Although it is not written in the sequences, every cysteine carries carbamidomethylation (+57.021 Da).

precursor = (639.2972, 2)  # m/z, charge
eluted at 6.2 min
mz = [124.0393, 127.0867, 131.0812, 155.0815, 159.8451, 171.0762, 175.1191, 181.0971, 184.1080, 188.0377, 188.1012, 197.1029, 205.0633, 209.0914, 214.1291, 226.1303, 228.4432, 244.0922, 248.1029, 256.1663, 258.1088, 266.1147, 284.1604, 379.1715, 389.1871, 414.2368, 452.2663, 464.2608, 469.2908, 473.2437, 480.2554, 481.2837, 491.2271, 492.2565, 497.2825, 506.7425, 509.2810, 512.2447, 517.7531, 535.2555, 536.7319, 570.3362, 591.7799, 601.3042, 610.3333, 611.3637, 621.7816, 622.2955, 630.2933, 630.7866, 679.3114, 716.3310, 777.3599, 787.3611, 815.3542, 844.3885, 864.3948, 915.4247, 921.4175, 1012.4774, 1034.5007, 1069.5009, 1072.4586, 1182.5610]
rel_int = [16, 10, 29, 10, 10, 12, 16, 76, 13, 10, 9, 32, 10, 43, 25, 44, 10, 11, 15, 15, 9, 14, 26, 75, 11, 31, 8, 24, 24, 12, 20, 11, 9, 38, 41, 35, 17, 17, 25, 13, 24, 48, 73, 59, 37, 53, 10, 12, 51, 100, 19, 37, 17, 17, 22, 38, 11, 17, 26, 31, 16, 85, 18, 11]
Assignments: 175.1191 = y1; 244.0922 = b2; 389.1871 = y6^2; 512.2447 = y4; 517.7531 = y9^2; 622.2955 = y5-18; 630.2933 = parent-18^2; 630.7866 = parent-17^2; 777.3599 = y6; 864.3948 = y7; 921.4175 = y8; 1034.5007 = y9
Top candidate: QDLGSHQSYSR
Confidence: firm
Lower-ranked matches: none in contention
PTMs: none
Chemical formula: C52H80N18O20
Error: +0.2 ppm
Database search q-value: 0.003
Order not fixed by the main ion series: Q1-D2, H6-Q7, S8-S10

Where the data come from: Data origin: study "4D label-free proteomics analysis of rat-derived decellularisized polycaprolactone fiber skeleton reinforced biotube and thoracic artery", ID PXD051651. The sample derives from Rattus norvegicus. Decellularized scaffolds trypsin-digested; peptides separated on EASY-nLC 1000 nano-UHPLC, NSI ionization, analysed label-free (4D) on Orbitrap Exploris 480. Sample conditions: material: decellularized polycaprolactone fiber reinforced biotube. The proteins underwent trypsin digestion. The method of fragmentation was HCD.